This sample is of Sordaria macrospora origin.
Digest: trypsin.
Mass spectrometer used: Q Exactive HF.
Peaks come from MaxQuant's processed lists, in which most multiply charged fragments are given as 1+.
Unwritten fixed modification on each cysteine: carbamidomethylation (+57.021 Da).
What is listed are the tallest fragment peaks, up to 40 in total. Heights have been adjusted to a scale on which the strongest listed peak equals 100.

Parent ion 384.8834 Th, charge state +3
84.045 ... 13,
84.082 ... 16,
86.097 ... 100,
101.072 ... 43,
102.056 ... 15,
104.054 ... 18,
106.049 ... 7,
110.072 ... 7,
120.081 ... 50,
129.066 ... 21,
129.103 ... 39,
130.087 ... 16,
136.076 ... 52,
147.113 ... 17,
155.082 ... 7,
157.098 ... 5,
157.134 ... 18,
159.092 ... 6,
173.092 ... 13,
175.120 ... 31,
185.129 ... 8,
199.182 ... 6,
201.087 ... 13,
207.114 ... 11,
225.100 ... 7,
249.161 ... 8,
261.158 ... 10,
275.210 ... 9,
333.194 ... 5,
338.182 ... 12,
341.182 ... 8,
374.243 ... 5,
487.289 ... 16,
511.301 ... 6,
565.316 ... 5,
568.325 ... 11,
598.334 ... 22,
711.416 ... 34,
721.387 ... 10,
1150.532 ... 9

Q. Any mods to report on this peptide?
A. No, there is none to report.

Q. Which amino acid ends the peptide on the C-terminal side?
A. K, lysine.

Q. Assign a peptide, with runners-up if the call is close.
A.
1) GAEAILSHLNK (confidence 99%)

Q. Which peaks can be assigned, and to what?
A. 84.045: immonium E-H2O | 84.082: immonium K-NH3 | 86.097: immonium L/I | 101.072: a2 | 102.056: immonium E | 110.072: immonium H | 129.066: b2 | 129.103: y1-H2O | 130.087: y1-NH3 | 147.113: y1 | 261.158: y2 | 338.182: int LSH | 374.243: y3 | 511.301: y4 | 598.334: y5 | 711.416: y6